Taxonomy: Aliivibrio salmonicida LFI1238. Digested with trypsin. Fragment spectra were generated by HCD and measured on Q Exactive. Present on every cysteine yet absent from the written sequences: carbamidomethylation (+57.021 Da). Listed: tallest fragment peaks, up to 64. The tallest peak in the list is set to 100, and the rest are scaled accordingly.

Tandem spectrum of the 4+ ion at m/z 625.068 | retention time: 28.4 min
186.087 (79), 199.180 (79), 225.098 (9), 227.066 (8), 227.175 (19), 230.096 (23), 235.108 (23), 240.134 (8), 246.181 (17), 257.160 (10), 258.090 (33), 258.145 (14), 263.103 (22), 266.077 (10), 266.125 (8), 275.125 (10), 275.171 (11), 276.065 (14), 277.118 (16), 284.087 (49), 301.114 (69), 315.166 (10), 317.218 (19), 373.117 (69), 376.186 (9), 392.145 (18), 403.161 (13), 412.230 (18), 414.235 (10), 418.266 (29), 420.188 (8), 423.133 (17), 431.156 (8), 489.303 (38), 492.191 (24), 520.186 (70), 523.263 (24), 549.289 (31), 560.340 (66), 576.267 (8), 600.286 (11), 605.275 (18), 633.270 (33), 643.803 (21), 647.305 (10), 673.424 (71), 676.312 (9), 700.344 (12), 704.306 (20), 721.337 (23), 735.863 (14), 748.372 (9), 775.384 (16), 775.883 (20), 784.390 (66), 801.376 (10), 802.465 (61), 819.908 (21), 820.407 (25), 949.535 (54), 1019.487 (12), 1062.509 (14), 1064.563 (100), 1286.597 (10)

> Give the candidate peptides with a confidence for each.
LIPCDFIAPAISHNQVGDHHQK
Estimated probability: 0.99

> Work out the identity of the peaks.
{"y(2)": 275.171, "y(3)": 412.230, "y(4)": 549.289, "y(6)": 721.337, "y(7)": 820.407, "y(9)": 1062.509, "y(10)^2": 600.286, "y(11)": 1286.597, "y(11)^2": 643.803, "y(12)^2": 700.344, "y(13)^2": 735.863, "y(14)^2": 784.390, "y(14)^3": 523.263, "y(15)^2": 819.908, "b(2)": 227.175, "y(2)-H2O": 257.160, "y(2)-NH3": 258.145, "y(6)-NH3": 704.306, "y(14)-NH3^2": 775.883, "a(2)": 199.180, "int APA": 240.134, "int PCD": 373.117, "int DFI": 376.186, "int CDF": 423.133, "int PCDF": 520.186, "int PCDFI": 633.270}

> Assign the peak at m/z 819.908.
Assignment for m/z 819.908: y(15)^2, i.e. the last 15 residues (APAISHNQVGDHHQK), charge 2+.